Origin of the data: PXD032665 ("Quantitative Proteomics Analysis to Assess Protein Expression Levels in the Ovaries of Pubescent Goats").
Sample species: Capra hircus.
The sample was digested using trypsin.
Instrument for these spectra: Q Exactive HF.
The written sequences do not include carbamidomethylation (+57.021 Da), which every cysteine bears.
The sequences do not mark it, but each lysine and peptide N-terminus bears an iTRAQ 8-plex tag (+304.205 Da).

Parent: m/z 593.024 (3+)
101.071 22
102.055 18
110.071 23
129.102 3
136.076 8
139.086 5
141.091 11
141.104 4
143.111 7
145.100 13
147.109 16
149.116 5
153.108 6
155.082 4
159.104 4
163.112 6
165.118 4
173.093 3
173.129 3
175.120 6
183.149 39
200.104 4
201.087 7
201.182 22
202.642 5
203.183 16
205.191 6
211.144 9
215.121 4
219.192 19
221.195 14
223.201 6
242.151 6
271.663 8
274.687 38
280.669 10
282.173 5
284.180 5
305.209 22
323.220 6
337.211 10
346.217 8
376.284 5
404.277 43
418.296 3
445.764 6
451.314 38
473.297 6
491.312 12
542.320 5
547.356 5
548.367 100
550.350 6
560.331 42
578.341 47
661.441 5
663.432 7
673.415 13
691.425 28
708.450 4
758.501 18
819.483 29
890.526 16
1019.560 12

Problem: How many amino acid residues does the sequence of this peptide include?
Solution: Peptide length = 11 residues.

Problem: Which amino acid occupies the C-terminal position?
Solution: Residue: lysine (K).

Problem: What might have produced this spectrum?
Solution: VSSLQAEPLPK (secure, 99%)

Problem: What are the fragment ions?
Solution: y1 at 451.314; y2 at 548.367; y2^2+ at 274.687; y4 at 758.501; b1 at 404.277; b2 at 491.312; b3 at 578.341; b4 at 691.425; b5 at 819.483; b6 at 890.526; b7 at 1019.560; b2-H2O at 473.297; b3-H2O at 560.331; b4-H2O at 673.415; a1 at 376.284; a3 at 550.350; a4 at 663.432; int(AE-CO) at 173.093; int(PL-CO) at 183.149; int(AE) at 201.087; int(PL) at 211.144; imm(Q) at 101.071; imm(E) at 102.055; intact tag at 305.209